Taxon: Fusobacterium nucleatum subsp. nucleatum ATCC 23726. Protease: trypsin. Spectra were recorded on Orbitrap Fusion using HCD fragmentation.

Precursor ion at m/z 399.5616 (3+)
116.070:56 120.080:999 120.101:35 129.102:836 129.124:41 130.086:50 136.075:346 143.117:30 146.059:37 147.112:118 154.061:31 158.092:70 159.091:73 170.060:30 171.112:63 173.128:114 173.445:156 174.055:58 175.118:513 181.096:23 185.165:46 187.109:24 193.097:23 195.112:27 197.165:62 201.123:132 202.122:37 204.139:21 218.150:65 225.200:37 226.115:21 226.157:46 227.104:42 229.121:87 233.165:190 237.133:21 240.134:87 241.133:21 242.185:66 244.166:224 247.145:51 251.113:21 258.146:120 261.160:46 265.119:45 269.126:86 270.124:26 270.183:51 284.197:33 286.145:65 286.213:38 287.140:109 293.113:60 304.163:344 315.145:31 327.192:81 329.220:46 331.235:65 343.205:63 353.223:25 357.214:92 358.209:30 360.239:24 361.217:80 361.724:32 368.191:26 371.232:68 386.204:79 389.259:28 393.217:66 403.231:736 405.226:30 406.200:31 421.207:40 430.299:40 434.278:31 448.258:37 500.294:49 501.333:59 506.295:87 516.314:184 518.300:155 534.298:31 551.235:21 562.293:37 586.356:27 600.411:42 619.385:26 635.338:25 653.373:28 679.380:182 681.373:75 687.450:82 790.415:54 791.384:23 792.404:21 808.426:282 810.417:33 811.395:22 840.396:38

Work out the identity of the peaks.
ion	m/z
y(1) +R	175.118
y(2) +E	304.163
y(3) +V	403.231
y(3)++	202.122
y(4) +L	516.314
y(5) +Y	679.380
y(6) +E	808.426
b(2) +FL	261.160
b(3) +K	389.259
b(4) +E	518.300
b(5) +Y	681.373
y(1)-NH3	158.092
y(2)-NH3	287.140
y(3)-NH3	386.204
y(6)-H2O	790.415
y(6)-NH3	791.384
b(4)-H2O	500.294
a(2)	233.165
a(5)	653.373
internal VE-CO	201.123
internal VE	229.121
internal KE-H2O	240.134
internal LK	242.185
internal KE	258.146
internal EY-CO	265.119
internal EY	293.113
internal LKE	371.232
internal EYL	406.200
internal KEY	421.207
internal LKEY	534.298
imm(F)	120.080
imm(Y)	136.075

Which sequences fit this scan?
{"FLKEYLVER": "99%"}

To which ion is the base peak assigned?
The peak at m/z 120.080 comes from imm(F), that is, the immonium ion of phenylalanine.